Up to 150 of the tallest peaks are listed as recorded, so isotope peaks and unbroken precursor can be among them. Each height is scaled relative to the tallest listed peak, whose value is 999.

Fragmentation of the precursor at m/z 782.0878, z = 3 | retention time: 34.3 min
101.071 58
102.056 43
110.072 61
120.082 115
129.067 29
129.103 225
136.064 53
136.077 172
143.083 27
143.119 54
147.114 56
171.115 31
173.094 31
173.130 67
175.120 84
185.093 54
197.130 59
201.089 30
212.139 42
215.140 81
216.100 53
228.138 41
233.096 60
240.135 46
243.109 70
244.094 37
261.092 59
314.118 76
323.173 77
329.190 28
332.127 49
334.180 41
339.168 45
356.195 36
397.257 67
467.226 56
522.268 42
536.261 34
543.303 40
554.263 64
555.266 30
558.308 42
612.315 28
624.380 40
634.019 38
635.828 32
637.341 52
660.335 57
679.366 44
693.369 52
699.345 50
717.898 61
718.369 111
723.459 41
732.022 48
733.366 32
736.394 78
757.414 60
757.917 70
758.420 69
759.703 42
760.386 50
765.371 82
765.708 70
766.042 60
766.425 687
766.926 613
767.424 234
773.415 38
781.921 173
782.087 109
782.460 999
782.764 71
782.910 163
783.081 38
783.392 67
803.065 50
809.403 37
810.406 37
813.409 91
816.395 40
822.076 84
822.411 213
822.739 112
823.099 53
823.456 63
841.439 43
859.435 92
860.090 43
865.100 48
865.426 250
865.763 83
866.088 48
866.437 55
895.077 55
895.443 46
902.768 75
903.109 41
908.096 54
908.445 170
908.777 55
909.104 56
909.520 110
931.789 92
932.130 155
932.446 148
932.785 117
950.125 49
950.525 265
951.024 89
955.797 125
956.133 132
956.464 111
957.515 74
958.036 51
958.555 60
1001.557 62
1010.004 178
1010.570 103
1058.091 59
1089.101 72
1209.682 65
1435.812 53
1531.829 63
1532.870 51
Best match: ELNQSQLPPQAQTWVNLHLK
Est. probability: 0.90
Close rivals: none close
Elemental formula: C105H166N30O31
Calculated monoisotopic mass: 2343.2335 Da
Share of listed intensity explained: 30%
Bonds covered: 9 of 19
Protein match: UPF0182 protein SAMN02745219_00897 (SAMN02745219_00897, A0A1M6DFG6)
Residues whose order the peaks leave open: E1-L7, P9-Q10, A11-Q12, N16-L17, H18-L19
Ions assigned:
mz,ion
101.07,imm Q
102.06,a_1
110.07,imm H
129.10,y_1-H2O
147.11,y_1
215.14,a_2
323.17,int(PPQ)
339.17,b_3-H2O
356.20,int(LNQ)
397.26,y_3
467.23,b_4-H2O
522.27,int(PPQAQ)
554.26,b_5-H2O
555.27,b_5-H2O isotope
624.38,y_5
717.90,y_12^2+
723.46,y_6
757.41,y_13-H2O^2+
757.92,y_13-NH3^2+
758.42,y_13-NH3^2+ isotope
766.43,y_13^2+
766.93,y_13^2+ isotope
767.42,y_13^2+ 2nd isotope
782.09,p^3+
813.41,b_7
909.52,y_7
1010.57,y_8
1209.68,y_10
1531.83,y_13

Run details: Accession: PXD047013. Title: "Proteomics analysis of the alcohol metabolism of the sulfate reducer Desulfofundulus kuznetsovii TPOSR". The material is from Desulfofundulus sp. TPOSR. Sample details: strain: TPOSR (DSM 110707); genome: GCF_011393055.1; material: cells; treatment: lactate (20 mM) as electron donor; time: mid-exponential phase. Protein digestion was performed with trypsin. Mass spectrometer Orbitrap Exploris 480, fragmentation HCD.